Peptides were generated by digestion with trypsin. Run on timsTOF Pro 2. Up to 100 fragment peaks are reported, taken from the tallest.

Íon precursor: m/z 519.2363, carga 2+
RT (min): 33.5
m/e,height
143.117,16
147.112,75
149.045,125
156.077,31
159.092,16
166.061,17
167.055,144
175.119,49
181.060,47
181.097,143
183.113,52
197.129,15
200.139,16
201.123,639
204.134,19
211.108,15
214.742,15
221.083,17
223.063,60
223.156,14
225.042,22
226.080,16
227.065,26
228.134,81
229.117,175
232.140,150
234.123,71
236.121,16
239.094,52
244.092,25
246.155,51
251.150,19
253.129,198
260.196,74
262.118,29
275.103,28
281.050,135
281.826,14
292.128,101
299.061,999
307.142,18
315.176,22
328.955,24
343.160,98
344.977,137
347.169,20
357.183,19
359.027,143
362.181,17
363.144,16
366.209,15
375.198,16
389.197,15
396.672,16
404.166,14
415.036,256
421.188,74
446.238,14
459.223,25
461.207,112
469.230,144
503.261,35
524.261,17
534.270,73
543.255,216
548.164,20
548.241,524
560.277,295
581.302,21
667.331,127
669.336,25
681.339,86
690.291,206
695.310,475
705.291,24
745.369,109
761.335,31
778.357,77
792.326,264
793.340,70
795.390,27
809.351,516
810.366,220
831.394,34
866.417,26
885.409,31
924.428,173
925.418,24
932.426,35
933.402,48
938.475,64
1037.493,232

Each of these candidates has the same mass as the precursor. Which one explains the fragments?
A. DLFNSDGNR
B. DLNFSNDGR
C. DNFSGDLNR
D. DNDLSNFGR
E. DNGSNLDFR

Pick B, DLNFSNDGR.

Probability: 0.99
Fragment ions: 175.119 (y1), 232.140 (y2), 347.169 (y3), 461.207 (y4), 548.241 (y5), 695.310 (y6), 809.351 (y7), 229.117 (b2), 343.160 (b3), 792.326 (y7-NH3), 396.672 (y7-NH3²⁺), 211.108 (b2-H2O), 201.123 (a2)